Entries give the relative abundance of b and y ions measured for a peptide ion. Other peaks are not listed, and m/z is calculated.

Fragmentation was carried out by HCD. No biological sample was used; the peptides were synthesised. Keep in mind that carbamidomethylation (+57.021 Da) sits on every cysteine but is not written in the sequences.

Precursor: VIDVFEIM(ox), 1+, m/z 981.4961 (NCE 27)
166.053	67	y(1)
213.160	19	b(2)
279.137	100	y(2)
328.187	97	b(3)
408.180	15	y(3)
427.255	52	b(4)
555.248	39	y(4)
574.324	19	b(5)
654.317	7	y(5)
703.366	41	b(6)

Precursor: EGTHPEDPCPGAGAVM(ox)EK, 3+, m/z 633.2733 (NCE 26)
147.113	2	y(1)
423.191	9	y(3)
425.178	4	b(4)
432.180	6	b(8)²⁺
438.218	100	y(9)²⁺
512.195	10	b(9)²⁺
522.259	6	y(4)
560.722	2	b(10)²⁺
566.760	5	y(11)²⁺
589.233	8	b(11)²⁺
593.296	5	y(5)
624.273	2	y(12)²⁺
624.751	4	b(12)²⁺
650.318	33	y(6)
653.262	3	b(13)²⁺
688.780	2	b(14)²⁺
721.355	13	y(7)
766.300	20	b(7)
778.376	18	y(8)
863.353	13	b(8)
875.429	73	y(9)
1023.384	46	b(9)

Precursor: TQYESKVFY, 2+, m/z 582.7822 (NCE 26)
182.081	24	y(1)
230.114	81	b(2)
329.150	22	y(2)
393.177	8	b(3)
418.711	2	b(7)²⁺
468.229	2	y(7)²⁺
492.245	3	b(8)²⁺
522.219	4	b(4)
532.258	3	y(8)²⁺
556.313	4	y(4)
609.251	1	b(5)
643.345	15	y(5)
737.346	6	b(6)
772.388	19	y(6)
836.415	24	b(7)
935.451	100	y(7)
983.483	12	b(8)

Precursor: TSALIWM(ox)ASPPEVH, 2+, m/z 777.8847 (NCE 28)
156.077	18	y(1)
189.087	3	b(2)
255.145	7	y(2)
260.124	34	b(3)
373.208	53	b(4)
384.188	2	y(3)
481.241	9	y(4)
486.292	19	b(5)
535.242	13	y(9)²⁺
578.293	100	y(5)
591.784	3	y(10)²⁺
648.326	3	y(11)²⁺
665.325	25	y(6)
672.372	7	b(6)
736.362	22	y(7)
819.407	9	b(7)
883.398	23	y(8)
890.444	3	b(8)
977.476	5	b(9)
1069.477	50	y(9)
1182.561	14	y(10)
1295.645	2	y(11)

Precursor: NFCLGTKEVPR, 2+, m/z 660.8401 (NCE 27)
175.119	8	y(1)
262.119	26	b(2)
272.172	34	y(2)
371.240	24	y(3)
422.149	54	b(3)
450.269	5	y(8)²⁺
500.283	19	y(4)
530.284	92	y(9)²⁺
535.233	8	b(4)
592.255	3	b(5)
603.819	44	y(10)²⁺
628.378	16	y(5)
693.302	2	b(6)
729.425	17	y(6)
786.447	100	y(7)
899.531	57	y(8)
950.440	14	b(8)
1049.508	17	b(9)
1059.562	59	y(9)
1146.561	2	b(10)

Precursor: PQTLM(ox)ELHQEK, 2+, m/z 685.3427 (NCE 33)
147.113	23	y(1)
226.119	100	b(2)
276.155	14	y(2)
327.166	35	b(3)
404.214	20	y(3)
483.739	7	b(8)²⁺
541.273	35	y(4)
547.769	7	b(9)²⁺
587.286	8	b(5)
612.290	15	b(10)²⁺
636.816	12	y(10)²⁺
654.357	30	y(5)
783.400	10	y(6)
829.412	11	b(7)
930.435	21	y(7)
966.471	7	b(8)
1043.519	20	y(8)
1144.567	34	y(9)

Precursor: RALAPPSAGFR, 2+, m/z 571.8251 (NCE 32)
175.119	100	y(1)
228.146	7	b(2)
255.163	3	b(5)²⁺
303.690	3	b(6)²⁺
317.669	3	y(6)²⁺
322.187	4	y(2)
341.230	14	b(3)
366.195	34	y(7)²⁺
379.209	6	y(3)
382.724	3	b(8)²⁺
411.235	8	b(9)²⁺
412.267	71	b(4)
450.246	9	y(4)
484.769	4	b(10)²⁺
493.775	3	y(10)²⁺
509.319	9	b(5)
537.278	4	y(5)
634.331	15	y(6)
693.404	17	b(7)
731.383	87	y(7)
764.441	25	b(8)
802.421	32	y(8)
821.463	50	b(9)
915.505	31	y(9)
968.531	44	b(10)
986.542	80	y(10)

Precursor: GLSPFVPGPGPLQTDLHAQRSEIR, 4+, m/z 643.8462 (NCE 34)
171.113	26	b(2)
175.119	17	y(1)
258.145	16	b(3)
288.203	45	y(2)
332.849	2	y(8)³⁺
355.198	1	b(4)
370.544	2	y(9)³⁺
430.241	6	y(7)²⁺
442.569	1	y(11)³⁺
485.255	1	y(12)³⁺
498.770	8	y(8)²⁺
502.266	5	b(5)
504.278	4	y(4)
555.312	97	y(9)²⁺
574.308	10	y(15)³⁺
601.334	15	b(6)
606.659	93	y(16)³⁺
612.826	16	y(10)²⁺
625.666	29	y(17)³⁺
658.017	100	y(18)³⁺
663.350	62	y(11)²⁺
691.040	7	y(19)³⁺
719.380	17	b(21)³⁺
727.379	76	y(12)²⁺
755.409	3	b(8)
783.921	33	y(13)²⁺
832.447	57	y(14)²⁺
852.461	10	b(9)
859.474	1	y(7)
860.958	52	y(15)²⁺
909.483	29	b(10)
937.995	39	y(17)²⁺
986.522	67	y(18)²⁺
1036.056	2	y(19)²⁺
1109.617	7	y(9)

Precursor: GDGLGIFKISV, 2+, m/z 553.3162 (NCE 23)
118.086	10	y(1)
173.056	4	b(2)
205.118	37	y(2)
230.077	20	b(3)
318.202	4	y(3)
343.161	26	b(4)
394.719	1	b(8)²⁺
400.183	8	b(5)
438.781	4	y(8)²⁺
446.297	13	y(4)
494.777	7	b(10)²⁺
513.267	15	b(6)
593.366	56	y(5)
660.335	5	b(7)
706.450	16	y(6)
763.471	100	y(7)
788.430	7	b(8)
901.514	34	b(9)
933.577	5	y(9)
988.546	15	b(10)

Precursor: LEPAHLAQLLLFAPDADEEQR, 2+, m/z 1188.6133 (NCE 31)
175.119	5	y(1)
243.134	5	b(2)
303.178	18	y(2)
432.220	9	y(3)
548.283	43	b(5)
561.263	34	y(4)
661.367	42	b(6)
732.404	26	b(7)
747.327	43	y(6)
860.462	36	b(8)
862.354	5	y(7)
959.406	100	y(8)
973.547	47	b(9)
983.505	21	y(17)²⁺
1030.444	68	y(9)
1067.550	52	y(19)²⁺
1086.631	43	b(10)
1177.512	88	y(10)
1199.715	30	b(11)
1290.596	71	y(11)
1346.783	26	b(12)
1403.680	73	y(12)
1417.820	19	b(13)
1516.764	41	y(13)
1644.823	29	y(14)
1715.860	66	y(15)
1828.944	25	y(16)

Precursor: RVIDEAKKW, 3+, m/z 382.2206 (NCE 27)
205.097	7	y(1)
256.177	30	b(2)
266.666	39	y(4)²⁺
331.187	11	y(5)²⁺
333.192	20	y(2)
369.261	24	b(3)
461.287	17	y(3)
470.782	24	b(8)²⁺
484.288	100	b(4)
532.324	15	y(4)
613.330	48	b(5)
661.367	7	y(5)
684.367	11	b(6)
776.394	7	y(6)
812.462	15	b(7)

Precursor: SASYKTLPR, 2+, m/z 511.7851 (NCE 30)
159.076	32	b(2)
175.119	5	y(1)
246.108	32	b(3)
272.172	24	y(2)
307.703	15	y(5)²⁺
385.256	19	y(3)
389.235	30	y(6)²⁺
409.172	3	b(4)
432.751	90	y(7)²⁺
468.269	26	y(8)²⁺
486.303	100	y(4)
614.398	77	y(5)
638.314	8	b(6)
751.398	3	b(7)
777.462	32	y(6)
864.494	51	y(7)